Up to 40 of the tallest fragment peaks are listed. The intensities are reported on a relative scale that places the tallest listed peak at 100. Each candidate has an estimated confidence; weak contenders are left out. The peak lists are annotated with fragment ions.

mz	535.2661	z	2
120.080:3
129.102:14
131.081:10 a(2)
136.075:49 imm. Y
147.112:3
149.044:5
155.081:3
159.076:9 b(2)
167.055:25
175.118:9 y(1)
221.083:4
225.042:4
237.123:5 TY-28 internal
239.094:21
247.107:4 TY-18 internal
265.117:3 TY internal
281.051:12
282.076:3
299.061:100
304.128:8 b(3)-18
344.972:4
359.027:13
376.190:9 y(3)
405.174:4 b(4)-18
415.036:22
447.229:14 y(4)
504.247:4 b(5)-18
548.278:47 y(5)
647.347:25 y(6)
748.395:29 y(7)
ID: GTYTVTASNR
Confidence: 0.99
Modified residues: none
Elemental formula: C44H72N14O17
Monoisotopic mass: 1068.5200 Da
Share of listed intensity explained: 49%
Backbone bonds with an ion: 7 of 9
Source protein: Titin (TTN, Q8WZ42)
Position in protein: 16400-16409
Protein's organism: Homo sapiens
Observed mass: 1068.518 Da
Order not shown by the fragments: G1-T2, S8-N9

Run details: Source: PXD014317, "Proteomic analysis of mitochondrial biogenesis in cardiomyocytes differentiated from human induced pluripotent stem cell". The study's record names Homo sapiens and Mus musculus. The sample: material: iPSC-derived cardiomyocytes; time: day 105 of differentiation; extract: mitochondria-enriched protein extract. Digestion enzyme: trypsin. For these measurements the instrument was Q Exactive.